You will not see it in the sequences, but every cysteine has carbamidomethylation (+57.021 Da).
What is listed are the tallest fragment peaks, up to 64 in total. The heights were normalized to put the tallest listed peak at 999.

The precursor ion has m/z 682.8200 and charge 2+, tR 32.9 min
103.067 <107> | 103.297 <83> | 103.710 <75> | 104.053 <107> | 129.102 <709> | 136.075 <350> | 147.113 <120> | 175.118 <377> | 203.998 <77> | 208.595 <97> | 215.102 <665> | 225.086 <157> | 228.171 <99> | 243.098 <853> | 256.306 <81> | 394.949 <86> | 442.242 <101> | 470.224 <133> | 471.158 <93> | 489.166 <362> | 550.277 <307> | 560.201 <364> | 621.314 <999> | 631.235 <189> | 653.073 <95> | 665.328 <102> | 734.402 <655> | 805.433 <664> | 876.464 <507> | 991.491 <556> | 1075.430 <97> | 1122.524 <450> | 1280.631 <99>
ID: [Acetyl]-AEMDAAIASCKR (85%) or another sequence or form (15%)
Monoisotopic mass: 1363.6224 Da; Precursor error: +2.2 ppm; Cleavages seen: 8 of 11; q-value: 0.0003; From protein: Methylmalonate-semialdehyde/malonate-semialdehyde dehydrogenase [acylating], mitochondrial (ALDH6A1, Q02252); Protein positions: 77-88; Species: Homo sapiens; Precursor neutral mass: 1363.625 Da; Stretches of unproven order: A1-E2, S9-K11
Labelled peaks: 104.05 [imm(M)], 175.12 [y1], 215.10 [a2], 225.09 [b2-H2O], 243.10 [b2], 471.16 [b4-H2O], 489.17 [b4], 550.28 [y4], 560.20 [b5], 621.31 [y5], 631.24 [b6], 734.40 [y6], 805.43 [y7], 876.46 [y8], 991.49 [y9], 1122.52 [y10]

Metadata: Organism of origin: Homo sapiens. Conditions of this sample: run type: fraction series; material: kidney cortex biopsy, pooled; fraction: gel slice 13. The digesting enzyme was trypsin. Instrument for these spectra: Q Exactive HF.